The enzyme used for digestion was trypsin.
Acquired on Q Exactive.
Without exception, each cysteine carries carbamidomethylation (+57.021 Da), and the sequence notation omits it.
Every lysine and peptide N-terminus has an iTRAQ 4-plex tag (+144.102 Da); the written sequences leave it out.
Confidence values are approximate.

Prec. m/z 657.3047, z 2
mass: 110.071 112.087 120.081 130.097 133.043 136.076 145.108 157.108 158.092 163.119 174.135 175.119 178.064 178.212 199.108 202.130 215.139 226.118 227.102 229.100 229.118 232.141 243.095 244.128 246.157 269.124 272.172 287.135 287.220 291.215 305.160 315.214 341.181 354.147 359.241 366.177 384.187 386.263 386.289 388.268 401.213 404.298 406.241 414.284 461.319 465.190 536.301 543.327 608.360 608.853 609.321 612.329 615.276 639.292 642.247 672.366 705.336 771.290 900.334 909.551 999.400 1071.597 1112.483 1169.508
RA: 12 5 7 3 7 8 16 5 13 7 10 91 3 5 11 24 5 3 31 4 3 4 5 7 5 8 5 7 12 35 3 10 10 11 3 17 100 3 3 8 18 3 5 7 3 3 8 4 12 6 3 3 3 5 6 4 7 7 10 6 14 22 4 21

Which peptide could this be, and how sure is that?
GIVEECCFR (high)

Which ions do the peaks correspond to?
112.087 = imm. R-NH3 | 120.081 = imm. F | 133.043 = imm. C(cam) | 145.108 = cleaved tag | 157.108 = y1-H2O | 158.092 = y1-NH3 | 174.135 = a1 | 175.119 = y1 | 202.130 = b1 | 287.220 = a2 | 305.160 = y2-NH3 | 315.214 = b2 | 386.289 = a3 | 414.284 = b3 | 465.190 = y3-NH3 | 543.327 = b4 | 642.247 = y4 | 672.366 = b5 | 771.290 = y5 | 900.334 = y6 | 999.400 = y7 | 1112.483 = y8